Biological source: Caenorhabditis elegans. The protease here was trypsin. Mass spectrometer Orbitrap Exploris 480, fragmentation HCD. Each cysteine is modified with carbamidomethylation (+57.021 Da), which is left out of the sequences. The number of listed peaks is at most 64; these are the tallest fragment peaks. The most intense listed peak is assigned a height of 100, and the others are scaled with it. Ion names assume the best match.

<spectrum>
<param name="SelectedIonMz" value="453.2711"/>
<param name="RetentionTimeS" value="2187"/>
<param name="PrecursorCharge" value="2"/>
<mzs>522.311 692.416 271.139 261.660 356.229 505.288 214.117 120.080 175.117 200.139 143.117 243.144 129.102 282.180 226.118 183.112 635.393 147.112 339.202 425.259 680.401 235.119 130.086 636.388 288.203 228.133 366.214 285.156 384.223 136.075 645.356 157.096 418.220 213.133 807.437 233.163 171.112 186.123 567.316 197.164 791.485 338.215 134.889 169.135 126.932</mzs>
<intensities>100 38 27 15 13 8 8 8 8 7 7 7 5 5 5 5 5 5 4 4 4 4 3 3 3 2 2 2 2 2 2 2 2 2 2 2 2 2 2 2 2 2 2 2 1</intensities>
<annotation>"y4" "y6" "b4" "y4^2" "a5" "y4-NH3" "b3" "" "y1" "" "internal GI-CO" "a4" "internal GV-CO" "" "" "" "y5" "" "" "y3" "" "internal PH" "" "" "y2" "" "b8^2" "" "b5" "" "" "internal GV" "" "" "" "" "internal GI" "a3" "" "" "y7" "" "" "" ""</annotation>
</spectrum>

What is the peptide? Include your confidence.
{"GGVGIPHIR": "almost certain, 99%"}

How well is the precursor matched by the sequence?
The error is +3.7 ppm, given a calculated m/z of 453.2694.

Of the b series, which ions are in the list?
b3, b4, b5 and b8.